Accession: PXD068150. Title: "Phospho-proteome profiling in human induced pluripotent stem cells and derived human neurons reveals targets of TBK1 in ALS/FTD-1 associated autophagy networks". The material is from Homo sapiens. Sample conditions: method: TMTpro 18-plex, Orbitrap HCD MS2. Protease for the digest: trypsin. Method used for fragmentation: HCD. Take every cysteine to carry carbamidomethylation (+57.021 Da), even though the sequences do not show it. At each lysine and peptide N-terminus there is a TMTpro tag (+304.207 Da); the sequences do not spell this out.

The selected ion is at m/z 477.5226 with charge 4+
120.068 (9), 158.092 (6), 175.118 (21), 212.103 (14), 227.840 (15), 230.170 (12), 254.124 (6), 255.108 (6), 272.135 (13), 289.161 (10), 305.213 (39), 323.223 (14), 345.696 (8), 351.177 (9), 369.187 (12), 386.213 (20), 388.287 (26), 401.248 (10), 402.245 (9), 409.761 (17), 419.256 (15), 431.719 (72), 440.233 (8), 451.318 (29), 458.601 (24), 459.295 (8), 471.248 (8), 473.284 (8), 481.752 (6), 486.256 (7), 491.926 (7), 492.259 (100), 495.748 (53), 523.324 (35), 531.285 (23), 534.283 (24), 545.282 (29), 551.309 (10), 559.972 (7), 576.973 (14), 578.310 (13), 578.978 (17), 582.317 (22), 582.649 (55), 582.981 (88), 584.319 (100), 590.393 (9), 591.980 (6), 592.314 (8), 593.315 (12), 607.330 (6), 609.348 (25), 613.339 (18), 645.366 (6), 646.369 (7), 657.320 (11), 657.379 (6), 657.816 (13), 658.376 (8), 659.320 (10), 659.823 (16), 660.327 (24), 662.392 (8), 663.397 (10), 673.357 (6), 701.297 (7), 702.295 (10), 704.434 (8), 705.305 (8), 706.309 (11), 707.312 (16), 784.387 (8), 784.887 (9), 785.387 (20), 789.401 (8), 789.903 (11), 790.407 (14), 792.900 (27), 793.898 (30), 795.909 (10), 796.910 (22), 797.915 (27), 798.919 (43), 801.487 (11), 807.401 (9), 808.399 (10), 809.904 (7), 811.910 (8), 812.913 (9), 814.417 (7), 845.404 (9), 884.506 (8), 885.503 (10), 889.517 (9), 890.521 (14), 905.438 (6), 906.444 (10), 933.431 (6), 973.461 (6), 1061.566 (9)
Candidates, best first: {"NDRGDQVPNRK": "confident"}
Chemical formula: C67[13C]14H137N23[15N]4O25
Precursor mass error: -0.9 ppm
Cleavages seen: 7 of 10
Measured neutral mass: 1906.061 Da
Order not shown by the fragments: G4-D5, P8-R10
Peak labels:
intact tag: 305.213
b3²⁺: 345.696
y4-NH3²⁺: 401.248
y4²⁺: 409.761
b1: 419.256
b5²⁺: 431.719
y1: 451.318
y9³⁺: 458.601
y5²⁺: 459.295
b10³⁺: 486.256
b6²⁺: 495.748
y6²⁺: 523.324
b2: 534.283
b7²⁺: 545.282
y2-NH3: 590.393
y8²⁺: 609.348
a3: 662.392
b3-NH3: 673.357
y3-NH3: 704.434
y4-NH3: 801.487
b5-NH3: 845.404
b6-NH3: 973.461